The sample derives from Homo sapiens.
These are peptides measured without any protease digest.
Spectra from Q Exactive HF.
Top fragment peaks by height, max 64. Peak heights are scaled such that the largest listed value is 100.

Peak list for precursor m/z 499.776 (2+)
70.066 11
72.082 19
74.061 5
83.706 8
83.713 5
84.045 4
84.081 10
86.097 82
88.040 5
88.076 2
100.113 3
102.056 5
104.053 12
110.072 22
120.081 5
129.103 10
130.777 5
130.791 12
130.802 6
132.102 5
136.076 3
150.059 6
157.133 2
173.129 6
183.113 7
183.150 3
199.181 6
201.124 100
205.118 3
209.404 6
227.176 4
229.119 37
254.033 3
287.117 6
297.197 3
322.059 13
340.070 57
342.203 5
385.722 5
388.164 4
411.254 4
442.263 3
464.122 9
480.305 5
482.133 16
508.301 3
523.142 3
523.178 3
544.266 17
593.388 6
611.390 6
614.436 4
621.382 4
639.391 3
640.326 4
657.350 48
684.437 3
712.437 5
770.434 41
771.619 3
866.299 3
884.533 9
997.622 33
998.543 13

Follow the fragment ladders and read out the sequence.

With a charge of 2+, the precursor at m/z 499.776 amounts to 997.537 Da as a neutral molecule.

y series, read from the C-terminus, starting from water plus a proton (19.018):
y1 150.059: +131.041 = M
y2 287.117: +137.058 = H
y3 388.164: +101.047 = T
y4 544.266: +156.102 = R
y5 657.350: +113.084 = L/I
y6 770.434: +113.084 = L/I
From the final y ion to the full peptide (MH+): 228.11 = possibly D + L/I, or E + V, or M + P (order not shown)

For the b series, read from the N-terminus and start from a proton (1.007):
b2 229.119: +228.112 = possibly D + L/I, or E + V, or M + P (order not shown)
b3 342.203: +113.084 = L/I
b5 611.390: +269.187 = possibly L/I + R (order not shown)
b6 712.437: +101.047 = T
Last b ion to MH+ minus water: 268.10 = possibly H + M (order not shown)

Reading, N- to C-terminus: (228.112 Da)LLRTHM (unresolved stretches are given as masses). Read L as L or I.

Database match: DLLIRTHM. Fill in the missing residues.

DL weighs 228.111, for the gap of 228.112.
Peptide mass: 997.538 Da (calculated).

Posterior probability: 99%
Labelled peaks:
| m/z | ion |
|---|---|
| 150.06 | y1 |
| 287.12 | y2 |
| 388.16 | y3 |
| 544.27 | y4 |
| 657.35 | y5 |
| 770.43 | y6 |
| 385.72 | y6 2+ |
| 442.26 | y7 2+ |
| 229.12 | b2 |
| 342.20 | b3 |
| 611.39 | b5 |
| 712.44 | b6 |
| 640.33 | y5-NH3 |
| 88.04 | a1 |
| 201.12 | a2 |
| 684.44 | a6 |
| 998.54 | prec |
| 199.18 | internal-LL-CO |
| 227.18 | internal-LL |
| 508.30 | internal-IRTH |
| 74.06 | imm(T) |
| 86.10 | imm(L/I) |
| 104.05 | imm(M) |
| 110.07 | imm(H) |